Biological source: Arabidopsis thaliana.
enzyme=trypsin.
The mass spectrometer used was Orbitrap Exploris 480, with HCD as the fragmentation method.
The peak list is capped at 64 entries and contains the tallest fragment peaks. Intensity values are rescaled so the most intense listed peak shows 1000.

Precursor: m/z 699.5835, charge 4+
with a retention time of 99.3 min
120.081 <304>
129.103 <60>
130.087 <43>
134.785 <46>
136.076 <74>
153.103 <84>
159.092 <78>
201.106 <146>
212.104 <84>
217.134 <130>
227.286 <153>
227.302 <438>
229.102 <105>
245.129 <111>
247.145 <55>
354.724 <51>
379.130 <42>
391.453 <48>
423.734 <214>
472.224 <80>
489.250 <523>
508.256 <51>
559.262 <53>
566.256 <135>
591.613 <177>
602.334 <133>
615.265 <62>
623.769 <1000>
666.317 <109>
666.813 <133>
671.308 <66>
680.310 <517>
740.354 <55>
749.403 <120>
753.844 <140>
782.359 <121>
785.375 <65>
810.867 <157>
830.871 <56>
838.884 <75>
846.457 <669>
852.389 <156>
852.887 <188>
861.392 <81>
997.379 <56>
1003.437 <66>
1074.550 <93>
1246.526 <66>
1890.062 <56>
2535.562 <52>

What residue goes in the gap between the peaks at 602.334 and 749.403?
gap=147.069; residue=phenylalanine (F); residue mass=147.068

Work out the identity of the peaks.
y4 (489.250) | y4²⁺ (245.129) | y5 (602.334) | y6 (749.403) | y7 (846.457) | y7²⁺ (423.734) | y9 (1074.550) | b7 (785.375) | b9 (1003.437) | b10²⁺ (566.256) | b11 (1246.526) | b11²⁺ (623.769) | b12²⁺ (680.310) | b13²⁺ (753.844) | b14²⁺ (782.359) | b15²⁺ (810.867) | b16²⁺ (861.392) | y1-H2O (129.103) | y1-NH3 (130.087) | b12-H2O²⁺ (671.308) | b16-H2O²⁺ (852.389) | b16-NH3²⁺ (852.887) | internal PM-CO (201.106) | internal PN (212.104) | internal PM (229.102) | imm. F (120.081)

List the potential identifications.
1. RFEGTGHSMQDLFGGTPMPFLPNMK (prob. 99%)